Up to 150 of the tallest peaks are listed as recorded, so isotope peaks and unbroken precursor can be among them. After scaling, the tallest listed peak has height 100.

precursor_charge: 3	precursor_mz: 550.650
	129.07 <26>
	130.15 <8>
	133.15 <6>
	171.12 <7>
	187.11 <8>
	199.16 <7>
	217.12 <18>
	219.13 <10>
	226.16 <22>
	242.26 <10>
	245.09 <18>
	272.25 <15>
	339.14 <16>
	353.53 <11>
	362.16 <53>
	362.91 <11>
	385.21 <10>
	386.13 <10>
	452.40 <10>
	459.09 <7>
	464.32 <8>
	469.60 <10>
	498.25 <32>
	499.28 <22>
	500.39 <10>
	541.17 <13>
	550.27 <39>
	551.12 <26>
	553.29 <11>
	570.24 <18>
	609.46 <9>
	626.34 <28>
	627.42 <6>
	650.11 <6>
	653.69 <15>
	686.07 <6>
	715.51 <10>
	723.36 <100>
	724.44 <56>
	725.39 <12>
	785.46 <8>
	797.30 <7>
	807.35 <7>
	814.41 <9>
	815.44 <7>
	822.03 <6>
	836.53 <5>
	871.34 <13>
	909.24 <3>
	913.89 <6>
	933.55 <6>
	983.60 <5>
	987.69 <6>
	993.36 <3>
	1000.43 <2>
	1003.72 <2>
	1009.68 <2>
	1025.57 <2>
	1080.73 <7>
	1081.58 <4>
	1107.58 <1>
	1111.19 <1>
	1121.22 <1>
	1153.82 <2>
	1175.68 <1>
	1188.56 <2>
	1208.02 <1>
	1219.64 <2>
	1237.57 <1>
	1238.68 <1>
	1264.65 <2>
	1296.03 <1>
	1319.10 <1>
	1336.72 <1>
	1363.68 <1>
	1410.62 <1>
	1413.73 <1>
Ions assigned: b2 = 129.07 | y2 = 272.25 | y6++ = 362.16 | y3 = 385.21 | b4 = 386.13 | b9++ = 464.32 | y4 = 498.25 | y9++ = 541.17 | b6-NH3 = 553.29 | b6 = 570.24 | y5 = 626.34 | y5 M+1 = 627.42 | y6 = 723.36 | y6 M+1 = 724.44 | b8-NH3 = 797.30 | b8 = 814.41 | y7 = 836.53 | y8 = 983.60 | y9 = 1080.73 | y9 M+1 = 1081.58
Rank 1: AGEQLAPFLPQLIPR
Probability: 99%
Alternatives: none
Intensity explained: 50%; Organism: Xenopus laevis; Precursor neutral mass: 1648.928 Da; Order not fixed by the main ion series: A1-G2, E3-Q4, L5-A6, P14-R15

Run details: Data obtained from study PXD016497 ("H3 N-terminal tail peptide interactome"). The material is from Xenopus laevis. The sample: material: egg extract; extract: biotinylated H3.3 N-terminal tail peptide pull-down, streptavidin beads. Digest: trypsin. MS instrument: Orbitrap Fusion | fragmentation: HCD. Fragment m/z values are accurate only to about 0.5.